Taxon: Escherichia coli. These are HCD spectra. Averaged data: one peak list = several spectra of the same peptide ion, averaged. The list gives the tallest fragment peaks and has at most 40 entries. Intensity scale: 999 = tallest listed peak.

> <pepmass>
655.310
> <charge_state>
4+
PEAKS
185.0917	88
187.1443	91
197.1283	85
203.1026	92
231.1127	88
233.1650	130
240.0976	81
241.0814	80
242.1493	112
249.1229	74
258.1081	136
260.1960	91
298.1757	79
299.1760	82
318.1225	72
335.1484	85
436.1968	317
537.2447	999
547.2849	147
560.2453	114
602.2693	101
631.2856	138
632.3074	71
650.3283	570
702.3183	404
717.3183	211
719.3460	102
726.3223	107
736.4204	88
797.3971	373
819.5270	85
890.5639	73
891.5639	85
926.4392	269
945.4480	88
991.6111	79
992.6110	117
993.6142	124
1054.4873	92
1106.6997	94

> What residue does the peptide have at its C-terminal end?
Arginine, symbol R.

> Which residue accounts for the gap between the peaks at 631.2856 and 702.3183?
It works out to 71.0327, which fits alanine (A) (residue mass 71.0371).

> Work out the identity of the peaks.
- y4, 537.2447
- y5, 650.3283
- b6, 702.3183
- y6, 797.3971
- y3, 436.1968
- y7, 926.4392
- b12-H2O++, 717.3183
- b5, 631.2856
- int QE, 258.1081
- b4, 560.2453
- int LQ, 242.1493
- b12++, 726.3223
- b10++, 602.2693
- int TT, 203.1026
- y8, 1054.4873
- b8, 945.4480
- int FT-H2O, 231.1127
- int TT-H2O, 185.0917
- y2, 335.1484
- int QE-H2O, 240.0976
- int FT, 249.1229
- y2-NH3, 318.1225

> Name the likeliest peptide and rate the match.
Q[Gln->pyro-Glu]RYEAAKDEEFTLQEFLTTC[Carbamidomethyl]R (99%)

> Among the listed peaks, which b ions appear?
b4, b5, b6, b8, b10 and b12.